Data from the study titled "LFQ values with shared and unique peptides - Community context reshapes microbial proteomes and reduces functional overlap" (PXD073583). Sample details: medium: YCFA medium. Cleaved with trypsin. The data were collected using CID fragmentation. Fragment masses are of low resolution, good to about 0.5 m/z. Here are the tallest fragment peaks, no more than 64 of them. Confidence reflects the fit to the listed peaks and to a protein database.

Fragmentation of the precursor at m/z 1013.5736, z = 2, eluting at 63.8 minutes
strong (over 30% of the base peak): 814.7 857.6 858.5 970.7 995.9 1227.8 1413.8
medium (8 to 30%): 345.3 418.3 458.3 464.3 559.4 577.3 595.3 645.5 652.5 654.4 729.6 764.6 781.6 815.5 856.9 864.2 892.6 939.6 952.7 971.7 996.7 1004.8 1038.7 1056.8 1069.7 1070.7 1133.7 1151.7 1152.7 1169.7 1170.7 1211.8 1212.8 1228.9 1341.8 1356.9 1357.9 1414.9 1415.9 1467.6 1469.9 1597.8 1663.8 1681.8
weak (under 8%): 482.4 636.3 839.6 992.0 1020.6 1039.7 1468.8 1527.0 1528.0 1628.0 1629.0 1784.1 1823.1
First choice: EGLVTLGEGTVIPDKVTIGK
Estimated confidence: 99%
Modifications: none
Error: -1.5 ppm
Share of listed intensity explained: 64%
Cleavages seen: 12 of 19
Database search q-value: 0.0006
Source protein: Glucose-1-phosphate adenylyltransferase (glgC, A0A1M5XXM6)
Protein positions: 374-393
Precursor neutral mass: 2025.133 Da
Order not fixed by the main ion series: E1-L3, P13-D14, K15-V16, T17-K20
Matched peaks: 857.6 y8 | 1413.8 y14 | 1227.8 y12 | 858.5 y8 13C | 970.7 y9 | 814.7 y16++ | 1414.9 y14 13C | 1228.9 y12 13C | 1356.9 y13 | 1151.7 b12-H2O | 1069.7 y10 | 645.5 y6 | 1038.7 b11-H2O | 971.7 y9 13C | 1170.7 y11 | 1357.9 y13 13C | 1169.7 b12 | 652.5 b7-H2O | 864.2 y17++ | 781.6 b8-H2O | 1004.8 precursor-H2O++ | 1070.7 y10 13C | 939.6 b10-H2O | 418.3 y4 | 952.7 y9-H2O | 1628.0 y16 | 1527.0 y15 | 1629.0 y16 13C | 839.6 y8-H2O | 1528.0 y15 13C | 1039.7 b11-H2O 13C | 482.4 b5-H2O